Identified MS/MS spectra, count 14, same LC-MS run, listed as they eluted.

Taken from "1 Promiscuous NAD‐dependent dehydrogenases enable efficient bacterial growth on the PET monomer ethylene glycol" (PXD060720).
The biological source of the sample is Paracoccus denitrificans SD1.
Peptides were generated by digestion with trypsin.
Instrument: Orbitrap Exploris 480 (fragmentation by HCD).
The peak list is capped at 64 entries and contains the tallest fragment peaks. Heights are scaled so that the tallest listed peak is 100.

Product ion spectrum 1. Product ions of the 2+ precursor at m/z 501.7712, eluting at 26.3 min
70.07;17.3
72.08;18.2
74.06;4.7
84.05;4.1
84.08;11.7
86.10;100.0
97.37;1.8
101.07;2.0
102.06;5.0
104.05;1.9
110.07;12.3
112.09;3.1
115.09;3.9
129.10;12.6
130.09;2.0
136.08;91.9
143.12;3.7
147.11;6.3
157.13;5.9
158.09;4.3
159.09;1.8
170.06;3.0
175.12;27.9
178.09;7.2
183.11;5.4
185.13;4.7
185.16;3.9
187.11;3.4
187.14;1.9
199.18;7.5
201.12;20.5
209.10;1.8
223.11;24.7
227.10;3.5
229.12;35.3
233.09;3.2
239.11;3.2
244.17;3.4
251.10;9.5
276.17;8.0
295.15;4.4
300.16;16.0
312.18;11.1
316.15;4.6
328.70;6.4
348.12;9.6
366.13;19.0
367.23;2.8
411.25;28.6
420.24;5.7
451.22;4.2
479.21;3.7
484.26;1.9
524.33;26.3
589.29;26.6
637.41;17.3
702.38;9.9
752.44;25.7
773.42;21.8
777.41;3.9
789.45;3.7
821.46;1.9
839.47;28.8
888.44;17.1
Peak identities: 86.10 imm. L/I, 136.08 imm. Y, 839.47 y7, 411.25 y3, 175.12 y1, 524.33 y4, 752.44 y6, 223.11 a2, 366.13 b3, 72.08 imm. V, 637.41 y5, 110.07 imm. H, 312.18 y2, 348.12 b3-H2O, 251.10 b2, 420.24 y7^2, 316.15 internal-SDL, 295.15 y2-NH3, 158.09 y1-NH3, 451.22 a4, 479.21 b4, 233.09 b2-H2O, 112.09 imm. R-NH3, 821.46 y7-H2O
Best candidate: YSDLIVHR, very high, 99%
Likely interfering peptide: IDALSPETR (2+, m/z 501.27): 229.12 b2, 276.17 y2, 300.16 b3, 589.29 y5, 702.38 y6, 773.42 y7, 888.44 y8

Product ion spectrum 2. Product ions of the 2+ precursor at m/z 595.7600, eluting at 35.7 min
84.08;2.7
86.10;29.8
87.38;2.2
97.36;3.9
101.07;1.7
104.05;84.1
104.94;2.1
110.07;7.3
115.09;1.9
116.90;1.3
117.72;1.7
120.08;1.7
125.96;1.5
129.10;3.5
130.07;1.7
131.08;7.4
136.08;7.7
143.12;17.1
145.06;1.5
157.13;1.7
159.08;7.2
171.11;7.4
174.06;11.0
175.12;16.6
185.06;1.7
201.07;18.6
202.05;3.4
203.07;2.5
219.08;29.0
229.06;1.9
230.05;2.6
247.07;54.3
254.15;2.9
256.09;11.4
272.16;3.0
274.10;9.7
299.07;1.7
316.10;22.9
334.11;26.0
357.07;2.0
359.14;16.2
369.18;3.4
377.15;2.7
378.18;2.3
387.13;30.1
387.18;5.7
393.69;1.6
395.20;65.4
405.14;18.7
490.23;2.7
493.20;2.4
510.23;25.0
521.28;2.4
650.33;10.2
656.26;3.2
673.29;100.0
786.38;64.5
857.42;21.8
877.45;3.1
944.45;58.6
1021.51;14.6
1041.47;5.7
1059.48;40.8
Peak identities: 673.29 y5, 104.05 imm. M, 395.20 y3, 786.38 y6, 944.45 y8, 247.07 b2, 1059.48 y9, 387.13 b4-H2O, 86.10 imm. L/I, 219.08 a2, 334.11 b3, 510.23 y4, 316.10 b3-H2O, 857.42 y7, 405.14 b4, 175.12 y1, 256.09 internal-DSA-H2O, 274.10 internal-DSA, 136.08 imm. Y, 131.08 internal-SA-CO, 159.08 internal-SA, 387.18 internal-DSAI, 656.26 y5-NH3, 272.16 internal-SAI, 254.15 internal-SAI-H2O, 377.15 a4, 203.07 internal-DS, 493.20 y4-NH3, 378.18 y3-NH3, 229.06 b2-H2O, 185.06 internal-DS-H2O, 393.69 y6^2
Best candidate: MDSAIYDGYR, very high, 99%
Likely interfering peptide: AVGSGGIEFAQR (2+, m/z 596.31): 171.11 b2, 521.28 y4, 650.33 y5, 877.45 y8, 1021.51 y10

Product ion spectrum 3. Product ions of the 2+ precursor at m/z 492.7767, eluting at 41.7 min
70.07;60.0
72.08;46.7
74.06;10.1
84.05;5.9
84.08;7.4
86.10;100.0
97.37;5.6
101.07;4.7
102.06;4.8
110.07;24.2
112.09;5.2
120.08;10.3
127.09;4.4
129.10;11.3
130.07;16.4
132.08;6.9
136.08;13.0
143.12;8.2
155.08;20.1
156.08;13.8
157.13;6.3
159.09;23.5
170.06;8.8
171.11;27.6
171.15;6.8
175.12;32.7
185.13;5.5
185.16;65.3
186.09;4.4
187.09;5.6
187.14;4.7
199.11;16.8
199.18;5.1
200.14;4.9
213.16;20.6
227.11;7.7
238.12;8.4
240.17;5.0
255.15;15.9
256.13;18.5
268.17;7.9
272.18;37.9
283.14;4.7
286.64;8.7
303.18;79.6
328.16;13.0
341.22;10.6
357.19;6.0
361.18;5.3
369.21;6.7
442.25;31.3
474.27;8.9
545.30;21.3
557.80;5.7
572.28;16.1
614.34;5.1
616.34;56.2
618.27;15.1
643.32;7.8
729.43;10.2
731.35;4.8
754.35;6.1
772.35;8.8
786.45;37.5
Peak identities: 86.10 imm. L/I, 70.07 imm. P, 616.34 y6, 786.45 y8, 175.12 y1, 442.25 y9^2, 171.11 a2, 545.30 y5, 155.08 internal-PG, 256.13 b3, 199.11 b2, 341.22 a4, 729.43 y7, 74.06 a1, 474.27 y4, 238.12 b3-H2O, 268.17 internal-PGI, 369.21 b4, 157.13 internal-IA-CO, 185.13 internal-IA, 361.18 y3, 112.09 imm. R-NH3, 127.09 internal-PG-CO
Best candidate: TPGIAALADR, very high, 99%

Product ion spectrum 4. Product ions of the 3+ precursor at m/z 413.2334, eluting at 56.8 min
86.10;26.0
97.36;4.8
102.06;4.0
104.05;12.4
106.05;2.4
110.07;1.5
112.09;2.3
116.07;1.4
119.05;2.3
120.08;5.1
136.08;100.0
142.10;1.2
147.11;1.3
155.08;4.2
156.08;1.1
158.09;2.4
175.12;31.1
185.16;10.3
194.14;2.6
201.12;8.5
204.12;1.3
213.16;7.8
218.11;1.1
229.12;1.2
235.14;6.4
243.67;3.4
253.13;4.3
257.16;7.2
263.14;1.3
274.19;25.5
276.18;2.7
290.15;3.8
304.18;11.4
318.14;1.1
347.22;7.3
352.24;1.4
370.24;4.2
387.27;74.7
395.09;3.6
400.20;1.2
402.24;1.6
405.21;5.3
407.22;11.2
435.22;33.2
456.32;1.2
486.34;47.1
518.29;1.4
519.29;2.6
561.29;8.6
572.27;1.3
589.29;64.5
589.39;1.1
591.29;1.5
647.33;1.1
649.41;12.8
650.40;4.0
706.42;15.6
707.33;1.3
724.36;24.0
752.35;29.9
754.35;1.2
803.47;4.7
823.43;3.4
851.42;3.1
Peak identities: 136.08 imm. Y, 387.27 y3, 589.29 b5, 486.34 y4, 435.22 b3, 175.12 y1, 752.35 b6, 86.10 imm. L/I, 274.19 y2, 724.36 a6, 706.42 y6, 649.41 y5, 104.05 imm. M, 304.18 b2, 407.22 a3, 185.16 internal-VL-CO, 561.29 a5, 213.16 internal-VL, 257.16 y2-NH3, 235.14 internal-YV-CO, 120.08 imm. F, 803.47 y7, 370.24 y3-NH3, 155.08 internal-PG, 243.67 y4^2, 823.43 a7, 851.42 b7, 276.18 a2, 194.14 y3^2, 158.09 y1-NH3, 112.09 imm. R-NH3, 402.24 y7^2, 263.14 internal-YV, 572.27 b5-NH3, 318.14 internal-PGY, 218.11 b3^2
Best candidate: RFMPGYVLVR, very high, 99%

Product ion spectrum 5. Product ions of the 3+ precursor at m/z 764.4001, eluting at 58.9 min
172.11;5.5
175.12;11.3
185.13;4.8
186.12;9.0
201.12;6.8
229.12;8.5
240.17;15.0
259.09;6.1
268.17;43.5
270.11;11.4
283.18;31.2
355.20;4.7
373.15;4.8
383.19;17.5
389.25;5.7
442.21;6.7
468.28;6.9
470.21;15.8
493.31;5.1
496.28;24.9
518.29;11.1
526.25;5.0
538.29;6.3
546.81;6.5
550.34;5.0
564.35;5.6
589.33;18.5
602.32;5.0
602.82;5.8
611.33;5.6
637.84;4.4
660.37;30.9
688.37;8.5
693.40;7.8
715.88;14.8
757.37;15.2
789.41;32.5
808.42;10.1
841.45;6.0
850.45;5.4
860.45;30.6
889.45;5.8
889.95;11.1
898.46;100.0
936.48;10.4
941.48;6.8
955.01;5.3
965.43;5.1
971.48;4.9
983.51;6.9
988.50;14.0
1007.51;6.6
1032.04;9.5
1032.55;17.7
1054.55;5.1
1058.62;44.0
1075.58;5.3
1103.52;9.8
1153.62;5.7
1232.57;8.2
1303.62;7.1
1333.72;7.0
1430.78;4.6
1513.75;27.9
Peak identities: 898.46 y17^2, 268.17 internal-PGL, 789.41 y7, 283.18 internal-PGK, 660.37 y6, 860.45 y8, 1513.75 y14, 496.28 b5, 589.33 y5, 1032.55 y20^2 isotope, 383.19 b4, 757.37 y14^2, 988.50 y9, 270.11 internal-DPG, 175.12 y1, 518.29 y4, 889.95 y17-NH3^2, 1103.52 y10, 1032.04 y20^2, 186.12 y3-H2O^2, 229.12 b2, 688.37 y20^3, 1232.57 y11, 1303.62 y12, 983.51 y19^2, 468.28 a5, 201.12 a2, 889.45 y17-H2O^2, 389.25 y3, 564.35 internal-PGKPLA, 955.01 y18^2, 493.31 internal-PGKPL, 526.25 internal-PLAED, 550.34 internal-PGLPGK, 971.48 y9-NH3, 185.13 internal-LA, 355.20 a4
Best candidate: LDPGLPGKPLAEDQAEAAETLR, very high, 99%

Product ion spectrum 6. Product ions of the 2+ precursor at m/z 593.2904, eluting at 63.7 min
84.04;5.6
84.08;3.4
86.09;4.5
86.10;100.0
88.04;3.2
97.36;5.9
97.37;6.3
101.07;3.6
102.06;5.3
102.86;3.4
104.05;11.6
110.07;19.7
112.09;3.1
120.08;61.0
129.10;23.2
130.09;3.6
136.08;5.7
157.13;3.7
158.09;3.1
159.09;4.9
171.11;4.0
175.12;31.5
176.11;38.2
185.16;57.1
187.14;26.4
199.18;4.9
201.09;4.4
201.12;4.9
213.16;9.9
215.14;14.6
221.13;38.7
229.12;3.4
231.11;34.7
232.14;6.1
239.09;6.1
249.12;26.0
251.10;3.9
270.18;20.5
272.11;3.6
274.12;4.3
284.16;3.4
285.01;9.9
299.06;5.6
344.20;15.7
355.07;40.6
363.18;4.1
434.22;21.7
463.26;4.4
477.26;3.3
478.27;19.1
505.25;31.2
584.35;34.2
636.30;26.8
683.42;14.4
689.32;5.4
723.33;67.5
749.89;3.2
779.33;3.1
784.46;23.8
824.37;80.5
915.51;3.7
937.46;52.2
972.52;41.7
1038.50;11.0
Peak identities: 86.10 imm. L/I, 824.37 y8, 723.33 y7, 120.08 imm. F, 937.46 y9, 221.13 a2, 231.11 b2-H2O, 175.12 y1, 505.25 y5, 636.30 y6, 187.14 internal-TL-CO, 249.12 b2, 434.22 y4, 344.20 b3-H2O, 215.14 internal-TL, 104.05 imm. M, 1038.50 y10, 232.14 y2, 463.26 b4, 363.18 y3, 158.09 y1-NH3, 112.09 imm. R-NH3
Best candidate: FTLTSMAAMGR, very high, 99%
Likely interfering peptide: VLGMTVPQALR (2+, m/z 592.84): 213.16 b2, 270.18 b3, 584.35 y5, 683.42 y6, 784.46 y7, 915.51 y8, 972.52 y9

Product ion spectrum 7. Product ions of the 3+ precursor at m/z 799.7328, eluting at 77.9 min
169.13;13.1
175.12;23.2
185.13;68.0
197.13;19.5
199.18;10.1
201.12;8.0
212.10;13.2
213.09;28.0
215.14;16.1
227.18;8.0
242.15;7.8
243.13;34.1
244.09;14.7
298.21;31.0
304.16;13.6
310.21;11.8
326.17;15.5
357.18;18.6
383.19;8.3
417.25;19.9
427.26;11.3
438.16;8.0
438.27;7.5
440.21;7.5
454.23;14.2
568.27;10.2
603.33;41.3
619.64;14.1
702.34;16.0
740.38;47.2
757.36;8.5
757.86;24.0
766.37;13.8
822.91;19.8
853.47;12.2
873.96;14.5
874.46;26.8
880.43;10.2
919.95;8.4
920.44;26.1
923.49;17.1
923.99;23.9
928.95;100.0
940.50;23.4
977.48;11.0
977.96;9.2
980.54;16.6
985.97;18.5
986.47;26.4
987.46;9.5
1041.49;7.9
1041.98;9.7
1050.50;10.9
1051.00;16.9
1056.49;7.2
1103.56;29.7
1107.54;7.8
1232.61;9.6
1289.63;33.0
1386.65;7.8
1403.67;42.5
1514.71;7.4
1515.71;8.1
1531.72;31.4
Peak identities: 928.95 y15^2, 185.13 b2, 740.38 y5, 1403.67 y11, 603.33 y4, 243.13 internal-IE, 1289.63 y10, 1531.72 y12, 298.21 b3, 1103.56 y8, 213.09 internal-PD, 986.47 y16^2 isotope, 920.44 y15-NH3^2, 757.86 y12-NH3^2, 940.50 y7, 175.12 y1, 417.25 y3, 822.91 y13^2, 357.18 internal-IEN, 985.97 y16^2, 1051.00 y17^2 isotope, 215.14 internal-IE-CO, 702.34 y11^2, 326.17 internal-PDI, 244.09 internal-EN, 454.23 internal-IENP, 766.37 y12^2, 304.16 y2, 212.10 internal-NP, 853.47 y6, 427.26 b4, 1050.50 y17^2, 880.43 y14^2, 568.27 internal-PDIQN, 199.18 internal-LI-CO, 1041.98 y17-NH3^2, 1232.61 y9, 757.36 y12-H2O^2, 919.95 y15-H2O^2, 1515.71 y12-NH3 isotope, 227.18 internal-LI, 201.12 internal-SI, 1041.49 y17-H2O^2, 242.15 internal-IQ, 1386.65 y11-NH3, 440.21 internal-NPDI, 1514.71 y12-NH3
Best candidate: ALIENPDIQNGEYSIHWLER, very high, 99%

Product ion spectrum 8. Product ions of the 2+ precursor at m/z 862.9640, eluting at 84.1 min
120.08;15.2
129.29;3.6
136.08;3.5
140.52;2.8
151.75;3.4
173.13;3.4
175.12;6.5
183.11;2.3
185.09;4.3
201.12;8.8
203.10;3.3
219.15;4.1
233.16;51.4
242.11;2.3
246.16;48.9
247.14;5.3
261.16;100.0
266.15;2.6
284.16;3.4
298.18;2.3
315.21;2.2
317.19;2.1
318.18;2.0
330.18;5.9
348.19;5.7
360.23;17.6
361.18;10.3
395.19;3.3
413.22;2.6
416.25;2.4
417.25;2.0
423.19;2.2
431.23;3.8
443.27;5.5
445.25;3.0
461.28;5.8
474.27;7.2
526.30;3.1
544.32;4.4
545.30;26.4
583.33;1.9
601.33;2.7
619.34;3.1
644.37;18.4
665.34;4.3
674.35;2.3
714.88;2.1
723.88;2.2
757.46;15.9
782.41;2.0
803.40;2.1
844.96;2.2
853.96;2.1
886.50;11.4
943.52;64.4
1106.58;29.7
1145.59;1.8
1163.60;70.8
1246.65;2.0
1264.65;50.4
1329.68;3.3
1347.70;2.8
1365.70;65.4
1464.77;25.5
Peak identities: 261.16 b2, 1163.60 y11, 1365.70 y13, 943.52 y9, 233.16 a2, 1264.65 y12, 246.16 y2, 1106.58 y10, 545.30 y5, 1464.77 y14, 644.37 y6, 360.23 b3, 757.46 y7, 120.08 imm. F, 886.50 y8, 361.18 y3, 201.12 internal-VT, 474.27 y4, 175.12 y1, 330.18 internal-FVT-H2O, 461.28 b4, 348.19 internal-FVT, 443.27 b4-H2O, 544.32 b5-H2O, 185.09 internal-TT-H2O, 136.08 imm. Y, 173.13 internal-VT-CO, 203.10 internal-TT, 619.34 b6, 1347.70 y13-H2O, 601.33 b6-H2O, 674.35 y13-H2O^2, 183.11 internal-VT-H2O, 423.19 internal-TTGY, 723.88 y14-H2O^2, 853.96 p-H2O^2, 1246.65 y12-H2O, 782.41 b7, 1145.59 y11-H2O
Best candidate: IFVTTGYGELVALDAR, very high, 99%

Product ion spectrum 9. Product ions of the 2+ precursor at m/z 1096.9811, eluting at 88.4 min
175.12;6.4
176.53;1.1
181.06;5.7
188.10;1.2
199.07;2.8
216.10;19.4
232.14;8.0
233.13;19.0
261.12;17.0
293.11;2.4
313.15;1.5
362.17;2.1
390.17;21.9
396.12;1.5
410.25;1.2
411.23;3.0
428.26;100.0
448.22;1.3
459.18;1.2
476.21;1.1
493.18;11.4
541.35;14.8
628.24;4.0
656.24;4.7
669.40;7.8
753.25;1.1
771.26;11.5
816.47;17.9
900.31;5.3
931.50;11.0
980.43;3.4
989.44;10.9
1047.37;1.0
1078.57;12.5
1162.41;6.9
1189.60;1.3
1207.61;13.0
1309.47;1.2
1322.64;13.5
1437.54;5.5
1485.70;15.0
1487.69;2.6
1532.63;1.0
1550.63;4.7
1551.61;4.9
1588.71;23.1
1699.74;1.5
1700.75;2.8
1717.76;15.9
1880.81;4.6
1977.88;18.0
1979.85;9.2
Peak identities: 428.26 y4, 1588.71 y13, 390.17 internal-PYE, 216.10 b2, 233.13 internal-PY-CO, 1977.88 y16, 816.47 y7, 261.12 internal-PY, 1717.76 y14, 1485.70 y12, 541.35 y5, 1322.64 y11, 1207.61 y10, 1078.57 y9, 771.26 internal-PYECYD, 493.18 internal-PYEC, 931.50 y8, 989.44 y16^2, 232.14 y2, 669.40 y6, 175.12 y1, 656.24 internal-PYECY, 1880.81 y15, 980.43 y16-H2O^2, 411.23 y4-NH3, 1700.75 y14-H2O isotope, 199.07 b2-NH3, 293.11 internal-YE, 1699.74 y14-H2O, 313.15 b3, 396.12 internal-YEC, 1189.60 y10-H2O, 448.22 a4, 188.10 a2, 410.25 y4-H2O, 459.18 b4-NH3, 476.21 b4
Best candidate: SQPYECYDEFDFQIPVGR, high, 90%

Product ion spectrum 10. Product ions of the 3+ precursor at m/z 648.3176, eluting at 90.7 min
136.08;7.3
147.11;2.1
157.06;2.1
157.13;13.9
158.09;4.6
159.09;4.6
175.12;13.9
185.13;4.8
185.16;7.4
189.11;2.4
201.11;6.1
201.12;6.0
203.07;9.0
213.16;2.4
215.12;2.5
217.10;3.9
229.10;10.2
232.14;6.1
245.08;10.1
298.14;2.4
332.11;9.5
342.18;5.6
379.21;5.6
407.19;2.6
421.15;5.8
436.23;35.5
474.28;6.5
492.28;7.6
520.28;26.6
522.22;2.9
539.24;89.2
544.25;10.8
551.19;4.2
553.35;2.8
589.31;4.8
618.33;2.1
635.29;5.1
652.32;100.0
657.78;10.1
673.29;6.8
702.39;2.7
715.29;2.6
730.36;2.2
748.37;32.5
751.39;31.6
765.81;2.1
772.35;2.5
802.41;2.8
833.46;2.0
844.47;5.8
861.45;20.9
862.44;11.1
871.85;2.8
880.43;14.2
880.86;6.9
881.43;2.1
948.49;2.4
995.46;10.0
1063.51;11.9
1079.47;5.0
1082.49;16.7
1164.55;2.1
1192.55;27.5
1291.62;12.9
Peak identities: 652.32 y6, 539.24 y5, 436.23 y4, 748.37 b6, 751.39 y7, 1192.55 b10, 520.28 b4, 861.45 b7, 1082.49 y10, 880.43 y8, 175.12 y1, 1291.62 b11, 1063.51 b9, 544.25 internal-PMISD, 229.10 internal-PM, 245.08 internal-DE, 995.46 y9, 332.11 internal-SDE, 203.07 internal-SD, 492.28 a4, 185.16 internal-VI-CO, 136.08 imm. Y, 673.29 internal-PMISDE, 232.14 y2, 201.11 internal-PM-CO, 201.12 internal-IS, 342.18 internal-IPM, 379.21 y3, 635.29 y6-NH3, 158.09 y1-NH3, 217.10 internal-IC, 522.22 y5-NH3, 407.19 b3, 215.12 y2-NH3, 948.49 b8, 213.16 internal-VI, 189.11 internal-IC-CO, 730.36 b6-H2O, 1164.55 a10, 833.46 a7
Best candidate: KYDIPMISDEVICGFGR, high, 90%

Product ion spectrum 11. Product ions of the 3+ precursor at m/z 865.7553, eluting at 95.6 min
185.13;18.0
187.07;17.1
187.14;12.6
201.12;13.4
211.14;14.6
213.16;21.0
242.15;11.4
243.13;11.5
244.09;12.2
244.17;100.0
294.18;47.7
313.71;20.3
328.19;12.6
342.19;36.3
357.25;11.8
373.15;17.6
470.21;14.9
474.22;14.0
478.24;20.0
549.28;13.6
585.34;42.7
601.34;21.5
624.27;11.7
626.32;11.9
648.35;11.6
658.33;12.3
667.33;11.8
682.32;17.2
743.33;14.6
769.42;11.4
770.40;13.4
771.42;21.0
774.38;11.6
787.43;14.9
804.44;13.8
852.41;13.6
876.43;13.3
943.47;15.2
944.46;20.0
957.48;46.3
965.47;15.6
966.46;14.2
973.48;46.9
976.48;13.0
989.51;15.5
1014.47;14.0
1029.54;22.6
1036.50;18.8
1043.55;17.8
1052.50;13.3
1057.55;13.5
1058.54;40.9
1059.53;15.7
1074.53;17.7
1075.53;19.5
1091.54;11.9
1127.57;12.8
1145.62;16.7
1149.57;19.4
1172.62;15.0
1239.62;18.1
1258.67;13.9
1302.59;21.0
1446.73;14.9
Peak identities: 244.17 y2, 294.18 internal-PPV, 973.48 y8, 601.34 y5, 478.24 y8-H2O^2, 1075.53 y9 isotope, 1074.53 y9, 373.15 b3, 187.07 b2, 965.47 y18^2, 470.21 b4, 787.43 y6, 1258.67 y11, 770.40 y6-NH3, 357.25 y3
Best candidate: ADWPPVPADDTTAALTGEWPM[+15.9949]LPK, high, 85%

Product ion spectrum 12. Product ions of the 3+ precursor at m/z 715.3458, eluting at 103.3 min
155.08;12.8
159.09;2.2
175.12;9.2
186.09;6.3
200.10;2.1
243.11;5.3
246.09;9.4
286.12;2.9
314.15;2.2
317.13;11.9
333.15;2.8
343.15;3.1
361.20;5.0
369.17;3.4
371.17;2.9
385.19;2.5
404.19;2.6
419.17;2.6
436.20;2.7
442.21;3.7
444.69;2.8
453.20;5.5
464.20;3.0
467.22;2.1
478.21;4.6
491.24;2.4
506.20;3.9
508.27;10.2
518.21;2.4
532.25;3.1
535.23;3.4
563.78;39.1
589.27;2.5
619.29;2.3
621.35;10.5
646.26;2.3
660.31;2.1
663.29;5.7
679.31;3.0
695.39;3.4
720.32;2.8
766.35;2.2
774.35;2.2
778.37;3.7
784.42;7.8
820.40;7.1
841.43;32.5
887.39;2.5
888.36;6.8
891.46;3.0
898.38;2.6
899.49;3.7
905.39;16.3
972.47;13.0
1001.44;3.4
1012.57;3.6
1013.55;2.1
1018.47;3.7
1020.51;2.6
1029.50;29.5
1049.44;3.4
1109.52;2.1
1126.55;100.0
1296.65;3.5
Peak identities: 1126.55 y9, 563.78 y9^2, 841.43 y6, 1029.50 y8, 905.39 b9, 972.47 y7, 155.08 internal-PG, 317.13 b3, 621.35 y4, 508.27 y3, 246.09 b2, 175.12 y1, 784.42 y5, 888.36 b9-NH3, 186.09 internal-NA, 663.29 b6, 243.11 internal-GQG, 361.20 y2, 506.20 internal-PGMGY, 1018.47 b10, 1296.65 y11, 535.23 b5, 1001.44 b10-NH3, 343.15 internal-PGMG, 464.20 b4, 286.12 internal-PGM, 371.17 internal-QGQG, 720.32 b7, 333.15 internal-NAF, 436.20 a4, 404.19 internal-NAFA, 887.39 b9-H2O, 385.19 internal-AQGQ, 518.21 b5-NH3, 491.24 y3-NH3, 619.29 internal-PGMGYI, 646.26 b6-NH3, 314.15 internal-QGQ, 159.09 imm. W, 1109.52 y9-NH3, 200.10 internal-AQ
Best candidate: MNAFAQGQGLPGMGYIFWR, very high, 99%

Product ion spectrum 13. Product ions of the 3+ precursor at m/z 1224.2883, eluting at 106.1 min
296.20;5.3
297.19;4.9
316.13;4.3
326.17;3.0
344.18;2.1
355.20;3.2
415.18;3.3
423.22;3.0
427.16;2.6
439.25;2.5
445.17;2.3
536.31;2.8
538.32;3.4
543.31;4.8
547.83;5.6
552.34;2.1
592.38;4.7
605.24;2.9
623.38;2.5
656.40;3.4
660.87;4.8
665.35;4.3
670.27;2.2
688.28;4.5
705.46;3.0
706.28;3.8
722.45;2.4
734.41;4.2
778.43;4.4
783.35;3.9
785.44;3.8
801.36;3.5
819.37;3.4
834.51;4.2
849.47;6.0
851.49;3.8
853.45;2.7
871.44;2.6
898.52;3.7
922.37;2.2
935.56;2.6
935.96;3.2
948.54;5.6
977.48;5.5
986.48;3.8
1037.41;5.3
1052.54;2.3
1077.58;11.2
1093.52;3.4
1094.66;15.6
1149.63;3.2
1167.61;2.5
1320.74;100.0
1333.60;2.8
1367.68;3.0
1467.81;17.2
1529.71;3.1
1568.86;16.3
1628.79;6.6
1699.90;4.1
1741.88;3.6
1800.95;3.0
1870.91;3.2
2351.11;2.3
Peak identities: 1320.74 y12, 1467.81 y13, 1568.86 y14, 1094.66 y10, 1628.79 b16, 547.83 y10^2, 977.48 b19-H2O^2, 1037.41 b10, 296.20 internal-PVV, 297.19 internal-PAK, 543.31 y5, 660.87 y12^2, 592.38 internal-PAKPVV, 688.28 b7-H2O, 665.35 internal-PEPVIE, 734.41 y13^2, 1699.90 y15, 986.48 b19^2, 785.44 y7, 898.52 y8, 1741.88 b17, 801.36 b8-H2O, 1093.52 b21-H2O^2, 656.40 y6, 538.32 internal-PVVLE, 819.37 b8, 415.18 b4-H2O, 355.20 y3-H2O, 1870.91 b18, 935.96 b18^2, 1529.71 b15, 423.22 internal-PEPV, 326.17 internal-EPV, 1800.95 y16, 605.24 b6, 1333.60 b13, 536.31 internal-PEPVI, 871.44 b17^2, 623.38 internal-PVIEIA, 439.25 internal-EPVI, 2351.11 b22, 344.18 internal-LET, 552.34 internal-PVIEI
Best candidate: ETTTGDTLCDPAKPVVLETMTFPEPVIEIAVEPK, high, 90%

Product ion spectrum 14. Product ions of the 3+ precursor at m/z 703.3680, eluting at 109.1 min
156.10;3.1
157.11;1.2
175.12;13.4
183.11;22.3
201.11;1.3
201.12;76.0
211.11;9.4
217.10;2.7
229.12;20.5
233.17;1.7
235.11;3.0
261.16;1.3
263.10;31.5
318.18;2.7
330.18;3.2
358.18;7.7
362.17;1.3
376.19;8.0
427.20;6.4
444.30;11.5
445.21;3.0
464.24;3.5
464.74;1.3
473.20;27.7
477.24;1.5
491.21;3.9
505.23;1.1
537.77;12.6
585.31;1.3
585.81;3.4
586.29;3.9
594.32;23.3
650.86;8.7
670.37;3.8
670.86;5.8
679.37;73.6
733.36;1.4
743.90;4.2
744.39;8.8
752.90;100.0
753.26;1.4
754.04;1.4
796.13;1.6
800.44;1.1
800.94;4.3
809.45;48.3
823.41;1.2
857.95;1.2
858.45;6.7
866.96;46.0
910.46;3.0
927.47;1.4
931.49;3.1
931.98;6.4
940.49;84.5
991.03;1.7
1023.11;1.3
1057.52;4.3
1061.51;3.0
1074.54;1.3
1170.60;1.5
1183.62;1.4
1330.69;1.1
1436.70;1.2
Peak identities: 752.90 y13^2, 940.49 y16^2, 201.12 a2, 679.37 y12^2, 809.45 y14^2, 866.96 y15^2, 263.10 internal-FD, 473.20 b4-H2O, 594.32 y10^2, 229.12 b2, 175.12 y1, 537.77 y9^2, 444.30 y3, 211.11 b2-H2O, 744.39 y13-NH3^2, 650.86 y11^2, 376.19 b3, 358.18 b3-H2O, 858.45 y15-NH3^2, 931.98 y16-NH3^2, 670.86 y12-NH3^2, 1057.52 y9-NH3, 743.90 y13-H2O^2, 491.21 b4, 586.29 b5-H2O, 670.37 y12-H2O^2, 464.24 y8^2, 585.81 y10-NH3^2, 931.49 y16-H2O^2, 235.11 internal-FS, 318.18 internal-LFG, 217.10 internal-FS-H2O, 233.17 internal-LF-CO, 1170.60 y10-NH3, 927.47 y8, 733.36 b6-H2O, 1074.54 y9, 261.16 internal-LF, 362.17 internal-VFD, 585.31 y10-H2O^2, 857.95 y15-H2O^2, 157.11 y1-H2O, 823.41 y7-NH3, 800.44 y14-H2O^2
Best candidate: EVFDLFGILFSGHSDLRR, very high, 99%